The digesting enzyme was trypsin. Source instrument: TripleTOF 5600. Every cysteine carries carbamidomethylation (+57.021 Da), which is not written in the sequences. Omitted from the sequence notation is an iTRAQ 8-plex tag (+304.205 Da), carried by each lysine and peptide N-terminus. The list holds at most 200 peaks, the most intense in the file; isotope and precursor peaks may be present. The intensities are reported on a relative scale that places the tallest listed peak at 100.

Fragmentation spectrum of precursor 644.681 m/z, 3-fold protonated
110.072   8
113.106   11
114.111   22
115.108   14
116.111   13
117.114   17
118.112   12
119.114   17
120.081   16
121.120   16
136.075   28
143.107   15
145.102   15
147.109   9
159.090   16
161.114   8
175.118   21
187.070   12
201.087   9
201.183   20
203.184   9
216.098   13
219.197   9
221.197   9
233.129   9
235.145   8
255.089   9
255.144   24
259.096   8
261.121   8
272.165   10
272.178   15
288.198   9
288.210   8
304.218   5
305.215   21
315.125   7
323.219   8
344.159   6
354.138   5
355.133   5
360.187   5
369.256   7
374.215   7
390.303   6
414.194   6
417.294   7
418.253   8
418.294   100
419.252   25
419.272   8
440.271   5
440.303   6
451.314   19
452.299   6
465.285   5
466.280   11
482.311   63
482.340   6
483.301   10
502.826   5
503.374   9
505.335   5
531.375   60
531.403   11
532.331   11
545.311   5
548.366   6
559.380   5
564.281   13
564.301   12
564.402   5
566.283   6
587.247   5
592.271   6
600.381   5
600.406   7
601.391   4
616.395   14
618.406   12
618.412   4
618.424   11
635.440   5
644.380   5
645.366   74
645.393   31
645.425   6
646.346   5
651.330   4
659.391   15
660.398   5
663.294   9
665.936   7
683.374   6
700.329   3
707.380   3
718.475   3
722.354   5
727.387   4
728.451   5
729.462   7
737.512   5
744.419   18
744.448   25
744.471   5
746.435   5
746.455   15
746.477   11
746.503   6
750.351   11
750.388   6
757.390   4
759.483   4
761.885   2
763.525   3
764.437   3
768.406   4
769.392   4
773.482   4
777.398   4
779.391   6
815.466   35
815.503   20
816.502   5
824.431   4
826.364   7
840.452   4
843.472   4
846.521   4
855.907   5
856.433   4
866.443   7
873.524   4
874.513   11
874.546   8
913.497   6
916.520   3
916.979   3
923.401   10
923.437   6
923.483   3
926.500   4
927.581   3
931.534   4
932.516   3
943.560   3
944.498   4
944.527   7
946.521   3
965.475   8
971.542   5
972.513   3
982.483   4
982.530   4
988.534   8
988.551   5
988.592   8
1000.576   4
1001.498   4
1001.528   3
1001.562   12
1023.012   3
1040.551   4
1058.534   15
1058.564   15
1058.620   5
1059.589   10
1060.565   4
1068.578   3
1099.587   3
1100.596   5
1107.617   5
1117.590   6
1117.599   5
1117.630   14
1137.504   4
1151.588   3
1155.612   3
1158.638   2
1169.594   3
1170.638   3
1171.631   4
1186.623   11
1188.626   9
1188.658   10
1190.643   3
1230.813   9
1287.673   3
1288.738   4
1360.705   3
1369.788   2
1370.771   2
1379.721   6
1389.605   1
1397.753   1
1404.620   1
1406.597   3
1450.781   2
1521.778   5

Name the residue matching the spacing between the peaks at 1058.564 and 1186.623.
The residue mass of glutamine (Q) is 128.059, which matches the gap of 128.059.

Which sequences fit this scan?
- ILSQQGGEAVYPLPR (confidence 99%)

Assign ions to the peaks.
  113.106 reporter ion
  114.111 reporter ion
  115.108 reporter ion
  116.111 reporter ion
  117.114 reporter ion
  118.112 reporter ion
  119.114 reporter ion
  121.120 reporter ion
  136.075 Imm-Y
  175.118 y1
  255.144 y2-NH3
  272.178 y2
  305.215 whole tag
  344.159 int(SQQ)
  390.303 a1
  418.294 b1
  465.285 y4-NH3
  482.311 y4
  531.375 b2
  600.406 b3-H2O
  618.406 b3
  718.475 a4
  728.451 b4-H2O
  729.462 b4-NH3
  744.448 y6
  746.477 b4
  815.466 y7
  874.546 b5
  926.500 y8-H2O
  944.527 y8
  971.542 b7-NH3
  988.592 b7
  1001.562 y9
  1040.551 y10-H2O
  1058.564 y10
  1100.596 b8-NH3
  1117.630 b8
  1169.594 y11-NH3
  1170.638 b9-H2O
  1171.631 b9-NH3
  1186.623 y11
  1188.658 b9
  1450.781 b11

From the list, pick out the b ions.
b1, b2, b3, b4, b5, b7, b8, b9 and b11.

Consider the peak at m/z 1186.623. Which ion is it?
The peak at m/z 1186.623 comes from y11, that is, the last 11 residues (QGGEAVYPLPR), charge 1+.

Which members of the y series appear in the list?
y1, y2, y4, y6, y7, y8, y9, y10 and y11.